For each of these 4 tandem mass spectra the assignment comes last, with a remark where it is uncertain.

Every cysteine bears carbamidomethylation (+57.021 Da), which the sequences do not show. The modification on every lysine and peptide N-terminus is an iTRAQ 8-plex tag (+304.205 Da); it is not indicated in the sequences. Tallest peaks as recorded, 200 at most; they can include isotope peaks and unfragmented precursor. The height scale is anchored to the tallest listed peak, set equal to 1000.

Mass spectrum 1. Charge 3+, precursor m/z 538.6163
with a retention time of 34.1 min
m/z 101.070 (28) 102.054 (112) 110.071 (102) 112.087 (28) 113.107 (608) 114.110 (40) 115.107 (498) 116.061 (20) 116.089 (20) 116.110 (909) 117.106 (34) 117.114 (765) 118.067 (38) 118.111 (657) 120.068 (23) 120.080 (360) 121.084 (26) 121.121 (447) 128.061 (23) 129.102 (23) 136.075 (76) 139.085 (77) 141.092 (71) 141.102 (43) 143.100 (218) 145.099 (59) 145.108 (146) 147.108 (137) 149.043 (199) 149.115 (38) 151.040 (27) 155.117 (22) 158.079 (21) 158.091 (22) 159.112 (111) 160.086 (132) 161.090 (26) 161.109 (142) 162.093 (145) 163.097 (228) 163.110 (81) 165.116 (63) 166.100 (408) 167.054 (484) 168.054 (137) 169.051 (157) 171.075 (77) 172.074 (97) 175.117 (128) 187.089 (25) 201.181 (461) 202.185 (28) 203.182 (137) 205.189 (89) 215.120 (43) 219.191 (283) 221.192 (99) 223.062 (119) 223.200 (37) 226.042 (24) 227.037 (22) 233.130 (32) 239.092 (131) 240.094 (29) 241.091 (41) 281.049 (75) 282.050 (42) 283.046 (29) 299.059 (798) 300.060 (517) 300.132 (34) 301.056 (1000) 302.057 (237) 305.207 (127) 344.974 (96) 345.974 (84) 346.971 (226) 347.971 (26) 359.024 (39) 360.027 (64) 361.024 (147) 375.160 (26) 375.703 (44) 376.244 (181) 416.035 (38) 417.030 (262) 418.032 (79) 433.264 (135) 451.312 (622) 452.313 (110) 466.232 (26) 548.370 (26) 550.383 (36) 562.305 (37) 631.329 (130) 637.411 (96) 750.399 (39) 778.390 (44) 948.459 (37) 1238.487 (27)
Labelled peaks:
451.312,y1
550.383,y2
637.411,y3
376.244,b1
433.264,b2
562.305,b3
631.329,b4-H3PO4
778.390,b5-H3PO4
102.054,imm(E)
305.207,intact tag
113.107,reporter
114.110,reporter
115.107,reporter
116.110,reporter
117.106,reporter
117.114,reporter
118.111,reporter
121.121,reporter
452.313,y1 M+1
Best candidate: AGES(ph)FTSVK 75%; alternatively AGESFT(ph)SVK 10%

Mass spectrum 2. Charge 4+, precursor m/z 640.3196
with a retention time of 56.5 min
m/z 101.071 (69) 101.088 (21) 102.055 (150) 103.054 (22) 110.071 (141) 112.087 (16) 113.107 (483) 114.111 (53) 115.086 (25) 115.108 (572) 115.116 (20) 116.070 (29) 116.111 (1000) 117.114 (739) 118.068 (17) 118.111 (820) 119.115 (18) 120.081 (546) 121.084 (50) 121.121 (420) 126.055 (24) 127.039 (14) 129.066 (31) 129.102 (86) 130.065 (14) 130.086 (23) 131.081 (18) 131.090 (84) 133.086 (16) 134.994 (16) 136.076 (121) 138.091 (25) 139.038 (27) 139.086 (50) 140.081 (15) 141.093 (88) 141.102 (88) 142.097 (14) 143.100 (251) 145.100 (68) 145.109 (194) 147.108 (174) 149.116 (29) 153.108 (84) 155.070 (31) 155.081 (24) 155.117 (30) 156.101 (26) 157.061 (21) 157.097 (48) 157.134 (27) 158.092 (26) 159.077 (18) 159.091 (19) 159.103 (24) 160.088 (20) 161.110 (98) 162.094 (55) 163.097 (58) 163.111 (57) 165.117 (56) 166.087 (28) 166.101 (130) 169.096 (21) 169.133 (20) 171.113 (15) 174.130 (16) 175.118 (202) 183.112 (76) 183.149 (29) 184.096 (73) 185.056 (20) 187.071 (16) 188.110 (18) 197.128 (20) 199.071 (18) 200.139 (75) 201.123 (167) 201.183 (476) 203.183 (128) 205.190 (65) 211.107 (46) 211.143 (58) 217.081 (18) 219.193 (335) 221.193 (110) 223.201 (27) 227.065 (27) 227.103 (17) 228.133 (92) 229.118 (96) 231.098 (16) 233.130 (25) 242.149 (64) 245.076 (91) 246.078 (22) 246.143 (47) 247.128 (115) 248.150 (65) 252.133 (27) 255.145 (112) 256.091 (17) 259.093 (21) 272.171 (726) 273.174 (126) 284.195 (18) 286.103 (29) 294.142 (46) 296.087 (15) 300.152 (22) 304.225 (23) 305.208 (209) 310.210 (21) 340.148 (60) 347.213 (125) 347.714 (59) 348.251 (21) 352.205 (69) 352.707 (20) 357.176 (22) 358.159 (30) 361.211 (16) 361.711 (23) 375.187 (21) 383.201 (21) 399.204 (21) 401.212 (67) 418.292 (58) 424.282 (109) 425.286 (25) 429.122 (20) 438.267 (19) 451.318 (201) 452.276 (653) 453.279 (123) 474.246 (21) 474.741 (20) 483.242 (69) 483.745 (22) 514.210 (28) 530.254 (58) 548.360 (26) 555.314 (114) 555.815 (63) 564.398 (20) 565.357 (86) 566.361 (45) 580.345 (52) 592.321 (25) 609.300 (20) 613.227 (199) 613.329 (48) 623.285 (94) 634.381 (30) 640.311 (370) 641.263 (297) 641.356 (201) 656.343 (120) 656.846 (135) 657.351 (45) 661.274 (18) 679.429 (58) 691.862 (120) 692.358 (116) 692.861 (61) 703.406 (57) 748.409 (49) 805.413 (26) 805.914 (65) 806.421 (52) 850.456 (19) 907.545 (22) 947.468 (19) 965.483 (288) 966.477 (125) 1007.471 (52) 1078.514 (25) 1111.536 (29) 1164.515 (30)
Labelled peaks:
175.118,y1
272.171,y2
401.212,y3
530.254,y4
555.314,y6^2
656.343,y8^2
691.862,y9^2
748.409,y10^2
805.914,y11^2
452.276,b1
565.357,b2
158.092,y1-NH3
255.145,y2-NH3
383.201,y3-H2O
634.381,b3-H3PO4
850.456,b5-H3PO4
965.483,b6-H3PO4
424.282,a1
300.152,DLA internal
340.148,EDL-H2O internal
358.159,EDL internal
102.055,imm(E)
112.087,imm(R-NH3)
113.107,reporter
114.111,reporter
115.108,reporter
115.116,reporter
116.111,reporter
117.114,reporter
118.111,reporter
119.115,reporter
121.121,reporter
273.174,y2 M+1
425.286,a1 M+1
453.279,b1 M+1
555.815,y6^2 M+1
566.361,b2 M+1
656.846,y8^2 M+1
657.351,y8^2 M+2
692.358,y9^2 M+1
692.861,y9^2 M+2
806.421,y11^2 M+1
966.477,b6-H3PO4 M+1
Best candidate: FIS(ph)SEDLASDFKEEPR 75%; alternatively FISS(ph)EDLASDFKEEPR 20%

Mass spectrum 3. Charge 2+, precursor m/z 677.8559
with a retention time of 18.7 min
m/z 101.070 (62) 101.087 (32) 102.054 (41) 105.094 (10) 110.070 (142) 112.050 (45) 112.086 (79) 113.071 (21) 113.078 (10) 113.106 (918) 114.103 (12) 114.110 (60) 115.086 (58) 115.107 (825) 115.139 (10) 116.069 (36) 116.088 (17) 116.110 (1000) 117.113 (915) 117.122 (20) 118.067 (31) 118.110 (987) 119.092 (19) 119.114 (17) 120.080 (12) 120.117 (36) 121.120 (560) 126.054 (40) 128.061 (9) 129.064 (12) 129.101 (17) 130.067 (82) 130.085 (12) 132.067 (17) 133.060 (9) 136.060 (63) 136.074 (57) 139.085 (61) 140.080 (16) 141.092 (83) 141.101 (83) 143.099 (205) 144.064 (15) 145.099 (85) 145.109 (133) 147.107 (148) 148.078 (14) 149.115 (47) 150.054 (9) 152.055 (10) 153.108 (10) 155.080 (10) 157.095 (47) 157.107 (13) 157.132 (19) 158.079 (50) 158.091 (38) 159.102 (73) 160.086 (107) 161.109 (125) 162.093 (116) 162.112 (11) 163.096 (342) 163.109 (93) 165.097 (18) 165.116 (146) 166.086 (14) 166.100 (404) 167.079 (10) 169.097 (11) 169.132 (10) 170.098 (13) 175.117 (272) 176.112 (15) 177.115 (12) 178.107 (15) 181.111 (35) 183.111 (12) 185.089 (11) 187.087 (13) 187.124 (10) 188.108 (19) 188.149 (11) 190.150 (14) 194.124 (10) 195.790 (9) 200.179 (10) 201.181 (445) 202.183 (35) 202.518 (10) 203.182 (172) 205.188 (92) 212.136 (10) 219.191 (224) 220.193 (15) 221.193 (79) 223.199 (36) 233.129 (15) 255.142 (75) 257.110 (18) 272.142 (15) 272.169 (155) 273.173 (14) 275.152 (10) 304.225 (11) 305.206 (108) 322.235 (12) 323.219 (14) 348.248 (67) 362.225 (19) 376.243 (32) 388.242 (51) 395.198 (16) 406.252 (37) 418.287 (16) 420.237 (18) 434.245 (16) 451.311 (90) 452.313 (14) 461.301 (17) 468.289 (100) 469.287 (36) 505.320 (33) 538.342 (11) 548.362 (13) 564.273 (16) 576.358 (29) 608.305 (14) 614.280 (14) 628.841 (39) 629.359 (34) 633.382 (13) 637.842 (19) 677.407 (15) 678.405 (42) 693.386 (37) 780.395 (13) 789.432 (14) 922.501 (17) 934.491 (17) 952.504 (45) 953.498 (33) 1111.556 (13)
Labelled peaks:
175.117,y1
272.169,y2
468.289,y4
406.252,b1
505.320,b2
576.358,b3
633.382,b4
157.107,y1-H2O
158.091,y1-NH3
255.142,y2-NH3
789.432,b6-H3PO4
548.362,a3
112.086,imm(R-NH3)
305.206,intact tag
113.106,reporter
114.103,reporter
114.110,reporter
115.107,reporter
116.110,reporter
117.113,reporter
117.122,reporter
118.110,reporter
119.114,reporter
120.117,reporter
121.120,reporter
273.173,y2 M+1
Best candidate: TVAGSS(ph)PVPR 60%; alternatively TVAGS(ph)SPVPR 30%
Protein: Zinc finger protein pita (pita, Q95RQ8)

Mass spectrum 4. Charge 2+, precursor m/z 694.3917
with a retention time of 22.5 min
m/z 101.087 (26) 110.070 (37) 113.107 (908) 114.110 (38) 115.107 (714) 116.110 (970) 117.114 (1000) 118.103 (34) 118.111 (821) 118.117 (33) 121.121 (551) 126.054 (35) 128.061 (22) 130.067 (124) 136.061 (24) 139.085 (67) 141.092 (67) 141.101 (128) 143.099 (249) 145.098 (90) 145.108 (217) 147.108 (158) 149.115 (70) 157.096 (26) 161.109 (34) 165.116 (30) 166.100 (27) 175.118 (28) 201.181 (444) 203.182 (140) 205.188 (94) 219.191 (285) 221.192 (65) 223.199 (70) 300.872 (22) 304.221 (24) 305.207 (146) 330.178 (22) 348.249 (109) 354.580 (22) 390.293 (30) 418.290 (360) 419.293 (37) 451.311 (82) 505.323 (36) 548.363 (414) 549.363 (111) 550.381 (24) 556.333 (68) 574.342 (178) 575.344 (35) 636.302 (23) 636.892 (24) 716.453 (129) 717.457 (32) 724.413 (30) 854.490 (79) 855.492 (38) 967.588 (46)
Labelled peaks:
451.311,y1
548.363,y2
716.453,y4
418.290,b1
505.323,b2
574.342,b3-H3PO4
390.293,a1
305.207,intact tag
113.107,reporter
114.110,reporter
115.107,reporter
116.110,reporter
117.114,reporter
118.103,reporter
118.111,reporter
118.117,reporter
121.121,reporter
419.293,b1 M+1
549.363,y2 M+1
575.344,b3-H3PO4 M+1
717.457,y4 M+1
Best candidate: LSS(ph)PAPK 99%
Modified residues: phosphorylation on S3 | Formula: C45[13C]14H103N14[15N]2O19P | Cleavages seen: 5 of 6

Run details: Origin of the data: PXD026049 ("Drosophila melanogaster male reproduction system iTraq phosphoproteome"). Organism: Drosophila melanogaster. The study asks how Wolbachia (wMel) infection changes the phosphoproteome of the male reproductive system of Drosophila melanogaster, in relation to spermatogenesis. Male reproductive systems from Wolbachia-infected flies and uninfected (Wolbachia-free) flies were compared in three biological replicates each using iTRAQ labelling and phosphopeptide enrichment. Digest: trypsin. The fragmentation method was HCD, and the measurements were made on Q Exactive HF.